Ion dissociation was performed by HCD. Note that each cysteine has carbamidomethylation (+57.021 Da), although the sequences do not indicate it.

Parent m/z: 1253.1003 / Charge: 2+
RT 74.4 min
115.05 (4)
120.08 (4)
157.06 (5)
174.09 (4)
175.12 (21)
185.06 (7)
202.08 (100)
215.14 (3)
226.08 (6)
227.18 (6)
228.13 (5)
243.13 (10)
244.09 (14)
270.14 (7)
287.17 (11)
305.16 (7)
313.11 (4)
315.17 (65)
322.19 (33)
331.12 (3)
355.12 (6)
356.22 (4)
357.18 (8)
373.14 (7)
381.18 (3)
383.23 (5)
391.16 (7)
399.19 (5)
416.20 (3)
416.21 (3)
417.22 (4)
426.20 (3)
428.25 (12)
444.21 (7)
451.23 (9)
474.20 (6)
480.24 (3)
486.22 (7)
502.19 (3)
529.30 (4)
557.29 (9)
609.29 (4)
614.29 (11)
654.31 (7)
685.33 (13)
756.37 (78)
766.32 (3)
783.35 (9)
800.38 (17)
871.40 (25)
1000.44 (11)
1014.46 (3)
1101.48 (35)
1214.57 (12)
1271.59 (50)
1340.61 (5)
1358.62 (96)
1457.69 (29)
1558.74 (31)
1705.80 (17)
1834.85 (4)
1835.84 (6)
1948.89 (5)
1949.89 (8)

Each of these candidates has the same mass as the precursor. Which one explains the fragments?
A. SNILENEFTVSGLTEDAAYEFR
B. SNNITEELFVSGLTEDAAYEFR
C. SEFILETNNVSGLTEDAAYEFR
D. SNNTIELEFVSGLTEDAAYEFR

The answer is A.

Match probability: 0.99
Fragment ions:
| m/z | ion |
|---|---|
| 120.08 | imm(F) |
| 174.09 | a2 |
| 175.12 | y1 |
| 185.06 | b2-NH3 |
| 202.08 | b2 |
| 215.14 | int. LT |
| 226.08 | int. EN-H2O |
| 227.18 | int. IL |
| 228.13 | int. NI |
| 243.13 | int. LE |
| 244.09 | int. EN |
| 287.17 | a3 |
| 305.16 | y2-NH3 |
| 315.17 | b3 |
| 322.19 | y2 |
| 355.12 | int. ENE-H2O |
| 356.22 | int. ILE |
| 357.18 | int. LEN |
| 373.14 | int. ENE |
| 391.16 | int. NEF |
| 428.25 | b4 |
| 451.23 | y3 |
| 486.22 | int. LENE |
| 529.30 | a5 |
| 557.29 | b5 |
| 614.29 | y4 |
| 654.31 | b6-NH3 |
| 685.33 | y5 |
| 756.37 | y6 |
| 783.35 | b7-NH3 |
| 800.38 | b7 |
| 871.40 | y7 |
| 1000.44 | y8 |
| 1101.48 | y9 |
| 1214.57 | y10 |
| 1271.59 | y11 |
| 1340.61 | y12-H2O |
| 1358.62 | y12 |
| 1457.69 | y13 |
| 1558.74 | y14 |
| 1705.80 | y15 |
| 1834.85 | y16 |
| 1835.84 | y16 isotope |
| 1948.89 | y17 |
| 1949.89 | y17 isotope |